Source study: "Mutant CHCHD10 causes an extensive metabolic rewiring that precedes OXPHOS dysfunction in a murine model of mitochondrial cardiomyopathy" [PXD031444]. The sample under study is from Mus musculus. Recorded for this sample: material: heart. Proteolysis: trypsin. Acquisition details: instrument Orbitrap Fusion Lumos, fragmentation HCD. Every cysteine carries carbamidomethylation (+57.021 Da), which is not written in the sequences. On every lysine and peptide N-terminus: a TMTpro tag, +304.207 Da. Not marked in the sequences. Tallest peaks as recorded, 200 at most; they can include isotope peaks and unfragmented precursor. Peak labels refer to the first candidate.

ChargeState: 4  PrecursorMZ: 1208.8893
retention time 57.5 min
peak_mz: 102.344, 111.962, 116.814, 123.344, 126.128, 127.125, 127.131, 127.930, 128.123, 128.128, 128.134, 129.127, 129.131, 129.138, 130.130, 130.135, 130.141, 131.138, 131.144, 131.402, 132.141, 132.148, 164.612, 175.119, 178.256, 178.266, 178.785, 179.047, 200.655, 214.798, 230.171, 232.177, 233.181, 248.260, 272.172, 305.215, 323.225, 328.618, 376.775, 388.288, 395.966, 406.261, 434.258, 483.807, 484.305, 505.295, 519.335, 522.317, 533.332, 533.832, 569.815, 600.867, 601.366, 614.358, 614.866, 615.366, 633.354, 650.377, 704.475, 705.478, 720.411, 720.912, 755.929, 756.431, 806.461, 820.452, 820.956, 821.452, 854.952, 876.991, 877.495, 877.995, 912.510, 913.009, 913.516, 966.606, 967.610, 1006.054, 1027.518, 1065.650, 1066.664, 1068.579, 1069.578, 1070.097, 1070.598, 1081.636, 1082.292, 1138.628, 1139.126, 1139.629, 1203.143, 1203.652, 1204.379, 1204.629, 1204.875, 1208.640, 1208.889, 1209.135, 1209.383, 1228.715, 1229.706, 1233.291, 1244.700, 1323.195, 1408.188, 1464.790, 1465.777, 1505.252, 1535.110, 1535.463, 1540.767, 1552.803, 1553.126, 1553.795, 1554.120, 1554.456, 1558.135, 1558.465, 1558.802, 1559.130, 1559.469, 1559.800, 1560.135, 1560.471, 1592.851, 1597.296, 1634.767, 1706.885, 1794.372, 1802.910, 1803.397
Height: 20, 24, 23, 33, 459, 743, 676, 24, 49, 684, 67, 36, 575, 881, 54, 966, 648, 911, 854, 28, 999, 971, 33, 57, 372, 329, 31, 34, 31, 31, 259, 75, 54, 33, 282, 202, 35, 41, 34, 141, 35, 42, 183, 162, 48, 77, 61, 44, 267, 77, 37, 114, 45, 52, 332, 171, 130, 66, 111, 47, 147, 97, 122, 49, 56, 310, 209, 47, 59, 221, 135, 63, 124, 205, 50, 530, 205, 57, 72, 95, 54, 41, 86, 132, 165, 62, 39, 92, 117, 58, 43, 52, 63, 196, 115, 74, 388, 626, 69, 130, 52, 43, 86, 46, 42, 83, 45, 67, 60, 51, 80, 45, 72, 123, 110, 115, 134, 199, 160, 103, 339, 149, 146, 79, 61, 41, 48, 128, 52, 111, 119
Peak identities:
175.119 → y1
272.172 → y2
704.475 → y3
966.606 → y5
483.807 → y5²⁺
1081.636 → y6
1244.700 → y7
1464.790 → y9
1592.851 → y10
1706.885 → y11
1070.097 → y12²⁺
1138.628 → y13²⁺
1203.143 → y14²⁺
1505.252 → y18²⁺
1540.767 → y19²⁺
1027.518 → y19³⁺
1597.296 → y20²⁺
1802.910 → y24²⁺
434.258 → b1
505.295 → b2
633.354 → b3
1065.650 → b4
533.332 → b4²⁺
1228.715 → b5
614.866 → b5²⁺
720.411 → b7²⁺
755.929 → b8²⁺
820.452 → b9²⁺
876.991 → b10²⁺
912.510 → b11²⁺
1323.195 → y16-H2O²⁺
1794.372 → y24-NH3²⁺
406.261 → a1
1204.379 → parent-H2O⁴⁺
1204.629 → parent-NH3⁴⁺
305.215 → tag ion
126.128 → reporter
127.125 → reporter
127.131 → reporter
128.123 → reporter
128.128 → reporter
128.134 → reporter
129.127 → reporter
129.131 → reporter
129.138 → reporter
130.130 → reporter
130.135 → reporter
130.141 → reporter
131.138 → reporter
131.144 → reporter
132.141 → reporter
132.148 → reporter
484.305 → y5²⁺+i
533.832 → b4²⁺+i
615.366 → b5²⁺+i
705.478 → y3+i
720.912 → b7²⁺+i
756.431 → b8²⁺+i
820.956 → b9²⁺+i
821.452 → b9²⁺+2i
877.495 → b10²⁺+i
877.995 → b10²⁺+2i
913.009 → b11²⁺+i
913.516 → b11²⁺+2i
967.610 → y5+i
1070.598 → y12²⁺+i
1139.126 → y13²⁺+i
1139.629 → y13²⁺+2i
1203.652 → y14²⁺+i
1204.875 → parent-NH3⁴⁺+i
1803.397 → y24²⁺+i
First choice: EAQKYPNAELAWCQ[+0.9840]EEHKNQGYYDYVKPR (prob. 55%) or EAQKYPNAELAWCQEEHKNQGYYDYVKPR via the M+1 peak (prob. 30%) or none of these (prob. 15%)
The extra dalton could be deamidation or an isotope peak.
From protein: 2-oxoglutarate dehydrogenase complex component E1 (Ogdh, Q60597); Taxon: Mus musculus; Measured neutral mass: 4831.528 Da